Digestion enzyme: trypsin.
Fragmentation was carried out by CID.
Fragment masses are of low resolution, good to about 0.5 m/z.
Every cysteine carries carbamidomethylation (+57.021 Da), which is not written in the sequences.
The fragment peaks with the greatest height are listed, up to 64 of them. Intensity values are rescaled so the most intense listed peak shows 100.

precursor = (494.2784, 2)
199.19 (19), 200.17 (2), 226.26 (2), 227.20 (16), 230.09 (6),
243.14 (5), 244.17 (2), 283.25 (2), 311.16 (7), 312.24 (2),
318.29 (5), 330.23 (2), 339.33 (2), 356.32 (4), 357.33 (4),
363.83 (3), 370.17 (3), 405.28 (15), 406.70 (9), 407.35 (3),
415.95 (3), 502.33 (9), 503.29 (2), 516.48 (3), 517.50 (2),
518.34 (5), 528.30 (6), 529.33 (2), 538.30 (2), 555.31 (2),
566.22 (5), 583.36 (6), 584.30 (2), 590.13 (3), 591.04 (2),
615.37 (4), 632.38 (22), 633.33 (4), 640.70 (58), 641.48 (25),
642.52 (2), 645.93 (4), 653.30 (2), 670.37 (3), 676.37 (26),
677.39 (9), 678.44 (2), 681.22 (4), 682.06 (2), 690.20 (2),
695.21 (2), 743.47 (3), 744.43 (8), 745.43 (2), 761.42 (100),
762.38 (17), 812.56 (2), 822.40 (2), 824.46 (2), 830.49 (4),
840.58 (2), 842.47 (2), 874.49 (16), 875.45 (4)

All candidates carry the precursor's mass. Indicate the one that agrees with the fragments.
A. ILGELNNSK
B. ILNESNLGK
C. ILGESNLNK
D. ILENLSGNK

Final answer: D, ILENLSGNK. Count of matched b and y ions: 4 for A, 4 for B, 4 for C and 10 for D.

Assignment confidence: confident
Annotated peaks: 318.29 y3, 405.28 y4, 518.34 y5, 632.38 y6, 761.42 y7, 874.49 y8, 227.20 b2, 356.32 b3, 583.36 b5, 670.37 b6, 243.14 y2-H2O, 615.37 y6-NH3, 743.47 y7-H2O, 744.43 y7-NH3, 653.30 b6-NH3, 199.19 a2, 584.30 b5 13C, 633.33 y6 13C, 745.43 y7-NH3 13C, 762.38 y7 13C, 875.45 y8 13C